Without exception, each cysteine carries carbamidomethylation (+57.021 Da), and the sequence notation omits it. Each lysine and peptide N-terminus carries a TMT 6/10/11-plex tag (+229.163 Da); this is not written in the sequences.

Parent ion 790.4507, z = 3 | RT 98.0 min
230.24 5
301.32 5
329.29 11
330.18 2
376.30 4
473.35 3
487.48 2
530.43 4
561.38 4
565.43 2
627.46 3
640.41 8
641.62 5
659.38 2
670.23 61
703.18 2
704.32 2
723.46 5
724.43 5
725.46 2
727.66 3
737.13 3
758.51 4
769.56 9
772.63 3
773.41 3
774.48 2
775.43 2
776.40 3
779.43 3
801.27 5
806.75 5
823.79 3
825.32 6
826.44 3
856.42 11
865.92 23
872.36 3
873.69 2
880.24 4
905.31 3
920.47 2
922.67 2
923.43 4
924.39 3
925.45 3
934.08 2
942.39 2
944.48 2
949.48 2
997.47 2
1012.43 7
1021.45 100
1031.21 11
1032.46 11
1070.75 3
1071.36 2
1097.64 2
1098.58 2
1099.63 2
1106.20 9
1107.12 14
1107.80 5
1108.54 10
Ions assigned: 301.32: a1 | 329.29: b1 | 376.30: y1 | 561.38: y3 | 640.41: b4 | 670.23: y8++ | 723.46: b9++ | 727.66: y9++ | 769.56: b5 | 856.42: y11-H2O++ | 865.92: y11++ | 1021.45: y14++
Proposed peptide: VPVDEFDGKVTYGQK
How sure: 99%
Chemical formula: C100[13C]12H176N21[15N]3O31
Monoisotopic mass: 2368.3247 Da
Mass error: +2.4 ppm
Explained intensity: 55%
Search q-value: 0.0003
Source protein: ATP-dependent RNA helicase DDX1 (DDX1, Q92499)
Position in protein: 679-693
Order not shown by the fragments: P2-D4, G8-K9, V10-Y12, G13-Q14

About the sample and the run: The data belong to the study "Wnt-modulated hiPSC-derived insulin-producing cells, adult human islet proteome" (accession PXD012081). Sample origin: Homo sapiens. Conditions of this sample: run type: fraction series; material: hiPSC-derived pancreatic endocrine cells and adult pancreatic islets (mixed in TMT pool); extract: basic pH reversed-phase peptide fraction. The sample was digested using trypsin. Instrument: Orbitrap Fusion (fragmentation by CID). Fragment masses are of low resolution, good to about 0.5 m/z.